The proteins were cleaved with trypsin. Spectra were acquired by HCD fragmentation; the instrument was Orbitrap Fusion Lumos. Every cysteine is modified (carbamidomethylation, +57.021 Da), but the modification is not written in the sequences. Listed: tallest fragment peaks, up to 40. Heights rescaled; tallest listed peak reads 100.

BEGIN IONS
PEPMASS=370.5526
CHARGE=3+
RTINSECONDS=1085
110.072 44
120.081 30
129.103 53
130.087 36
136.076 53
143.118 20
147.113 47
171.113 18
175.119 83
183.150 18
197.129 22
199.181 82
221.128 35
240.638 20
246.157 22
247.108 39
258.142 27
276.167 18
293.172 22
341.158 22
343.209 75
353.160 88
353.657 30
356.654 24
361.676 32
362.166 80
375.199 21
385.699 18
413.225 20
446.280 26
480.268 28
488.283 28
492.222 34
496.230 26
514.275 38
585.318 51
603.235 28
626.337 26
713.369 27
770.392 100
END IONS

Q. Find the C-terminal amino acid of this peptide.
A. That is arginine (R).

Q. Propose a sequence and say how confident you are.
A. IILGGAATHTR (confidence 99%)

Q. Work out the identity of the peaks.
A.
| m/z | ion |
|---|---|
| 770.39 | y8 |
| 175.12 | y1 |
| 199.18 | a2 |
| 110.07 | imm. H |
| 514.28 | y4 |
| 713.37 | y7 |
| 413.23 | y3 |
| 385.70 | y8++ |
| 276.17 | y2 |

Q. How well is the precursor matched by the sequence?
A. Compared with the calculated m/z (370.5524), the error amounts to +0.6 ppm.